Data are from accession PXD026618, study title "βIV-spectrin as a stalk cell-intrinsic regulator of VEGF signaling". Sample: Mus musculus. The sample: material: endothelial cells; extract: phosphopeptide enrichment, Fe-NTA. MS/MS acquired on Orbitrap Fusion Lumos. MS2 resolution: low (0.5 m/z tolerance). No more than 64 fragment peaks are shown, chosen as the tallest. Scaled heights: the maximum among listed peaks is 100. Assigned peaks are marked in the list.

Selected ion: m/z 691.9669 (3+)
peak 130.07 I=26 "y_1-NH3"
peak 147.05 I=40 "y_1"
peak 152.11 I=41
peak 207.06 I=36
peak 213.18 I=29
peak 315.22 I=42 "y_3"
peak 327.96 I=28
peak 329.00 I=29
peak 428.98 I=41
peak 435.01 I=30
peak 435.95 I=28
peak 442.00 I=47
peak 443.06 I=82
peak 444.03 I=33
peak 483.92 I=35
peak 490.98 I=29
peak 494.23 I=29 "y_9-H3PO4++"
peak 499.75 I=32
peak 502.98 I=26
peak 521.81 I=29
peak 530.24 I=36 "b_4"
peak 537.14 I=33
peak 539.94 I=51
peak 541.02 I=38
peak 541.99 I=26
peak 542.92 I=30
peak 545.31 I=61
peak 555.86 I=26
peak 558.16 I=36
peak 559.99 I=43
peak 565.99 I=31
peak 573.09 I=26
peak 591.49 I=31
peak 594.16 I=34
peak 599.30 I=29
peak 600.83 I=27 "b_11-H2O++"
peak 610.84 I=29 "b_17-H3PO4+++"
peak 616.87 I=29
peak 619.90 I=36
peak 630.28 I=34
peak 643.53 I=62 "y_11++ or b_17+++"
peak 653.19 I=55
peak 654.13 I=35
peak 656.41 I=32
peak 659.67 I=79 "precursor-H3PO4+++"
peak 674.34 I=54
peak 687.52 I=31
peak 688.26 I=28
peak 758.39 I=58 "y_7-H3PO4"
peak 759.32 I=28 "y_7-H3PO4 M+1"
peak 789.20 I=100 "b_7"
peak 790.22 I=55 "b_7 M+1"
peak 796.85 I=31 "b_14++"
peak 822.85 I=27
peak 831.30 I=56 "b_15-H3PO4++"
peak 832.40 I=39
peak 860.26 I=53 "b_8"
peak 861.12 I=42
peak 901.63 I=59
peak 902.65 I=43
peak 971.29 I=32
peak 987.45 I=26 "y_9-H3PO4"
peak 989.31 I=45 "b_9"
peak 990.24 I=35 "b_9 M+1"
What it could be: {"EREDSGDAETQAFRS[+79.9663]PAK": "98%"}
Molecular formula: C81H129N26O36P
Monoisotopic mass: 2072.8800 Da
Precursor error: -0.6 ppm
Bonds covered: 7 of 17
Species: Mus musculus
Neutral mass: 2072.879 Da